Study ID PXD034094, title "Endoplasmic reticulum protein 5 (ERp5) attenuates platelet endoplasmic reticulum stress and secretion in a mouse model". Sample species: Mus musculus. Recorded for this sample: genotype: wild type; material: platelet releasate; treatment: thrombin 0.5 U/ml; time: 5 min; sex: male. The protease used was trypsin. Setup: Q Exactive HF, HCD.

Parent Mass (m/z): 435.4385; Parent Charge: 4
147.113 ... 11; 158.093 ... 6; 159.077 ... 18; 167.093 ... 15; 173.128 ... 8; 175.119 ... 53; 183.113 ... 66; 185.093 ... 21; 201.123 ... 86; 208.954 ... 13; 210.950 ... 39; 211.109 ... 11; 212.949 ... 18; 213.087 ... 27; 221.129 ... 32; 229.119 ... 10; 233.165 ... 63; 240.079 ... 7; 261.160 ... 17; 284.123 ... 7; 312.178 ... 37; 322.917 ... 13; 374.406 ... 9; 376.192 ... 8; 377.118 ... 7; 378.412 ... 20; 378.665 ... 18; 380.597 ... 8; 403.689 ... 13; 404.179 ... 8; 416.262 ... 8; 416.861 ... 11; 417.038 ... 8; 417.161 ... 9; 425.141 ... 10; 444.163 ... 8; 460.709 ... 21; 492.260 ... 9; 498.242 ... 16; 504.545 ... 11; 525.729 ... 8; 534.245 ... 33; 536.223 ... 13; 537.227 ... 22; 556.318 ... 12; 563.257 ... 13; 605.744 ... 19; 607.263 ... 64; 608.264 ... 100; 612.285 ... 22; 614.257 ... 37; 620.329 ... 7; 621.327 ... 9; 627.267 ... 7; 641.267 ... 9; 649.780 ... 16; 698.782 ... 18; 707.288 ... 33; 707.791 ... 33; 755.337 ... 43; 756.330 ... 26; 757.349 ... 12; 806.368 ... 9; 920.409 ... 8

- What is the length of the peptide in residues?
  It contains 14 residues.

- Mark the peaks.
  175.119 [y1 +R], 312.178 [y2 +H], 498.242 [y4 +GE], 612.285 [y5 +N], 806.368 [y6 +H[Carbamidomethyl]], 403.689 [y6++], 920.409 [y7 +N], 460.709 [y7++], 534.245 [y8++ +F], 614.257 [y9++ +C[Carbamidomethyl]], 649.780 [y10++ +A], 707.288 [y11++ +D], 378.412 [y12++++ +P], 537.227 [y13+++ +V], 229.119 [b2 +EV], 158.093 [y1-NH3], 525.729 [y8-NH3++], 605.744 [y9-NH3++], 641.267 [y10-NH3++], 698.782 [y11-NH3++], 211.109 [b2-H2O], 201.123 [a2], 284.123 [int PDA], 378.665 [y12++++ M+1], 707.791 [y11++ M+1]

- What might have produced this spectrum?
  * EVPDAC[Carbamidomethyl]FNH[Carbamidomethyl]NGEHR (0.90)